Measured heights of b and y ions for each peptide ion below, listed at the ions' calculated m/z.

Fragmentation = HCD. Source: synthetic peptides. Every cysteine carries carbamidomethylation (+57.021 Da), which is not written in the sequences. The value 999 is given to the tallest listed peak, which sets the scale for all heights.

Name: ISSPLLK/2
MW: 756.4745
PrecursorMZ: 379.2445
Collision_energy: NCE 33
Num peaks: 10
147.113 569 y1
201.123 170 b2
235.670 30 y4^2
260.197 490 y2
373.281 80 y3
385.208 370 b4
470.334 689 y4
498.292 100 b5
557.366 330 y5
644.398 999 y6

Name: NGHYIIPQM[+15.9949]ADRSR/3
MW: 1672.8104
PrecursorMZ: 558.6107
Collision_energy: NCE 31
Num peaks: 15
172.072 11 b2
175.119 79 y1
209.630 148 y3^2
302.662 11 y5^2
309.131 420 b3
418.252 68 y3
472.194 136 b4
488.735 329 y8^2
545.277 295 y9^2
585.278 102 b5
601.819 681 y10^2
683.351 999 y11^2
698.362 91 b6
751.880 45 y12^2
976.463 23 y8

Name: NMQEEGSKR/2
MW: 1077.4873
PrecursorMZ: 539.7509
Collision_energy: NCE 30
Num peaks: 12
175.119 370 y1
246.091 270 b2
303.214 30 y2
374.149 220 b3
417.209 220 y7^2
447.267 210 y4
482.729 509 y8^2
503.192 40 b4
576.310 340 y5
705.353 809 y6
833.411 999 y7
964.452 290 y8

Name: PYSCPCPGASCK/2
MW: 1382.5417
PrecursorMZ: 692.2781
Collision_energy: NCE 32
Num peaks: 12
147.113 150 y1
261.123 470 b2
307.143 90 y2
348.155 240 b3
394.175 210 y3
508.186 110 b4
619.287 699 y6
779.317 120 y7
876.370 999 y8
1036.401 210 y9
1123.433 819 y10
1286.496 130 y11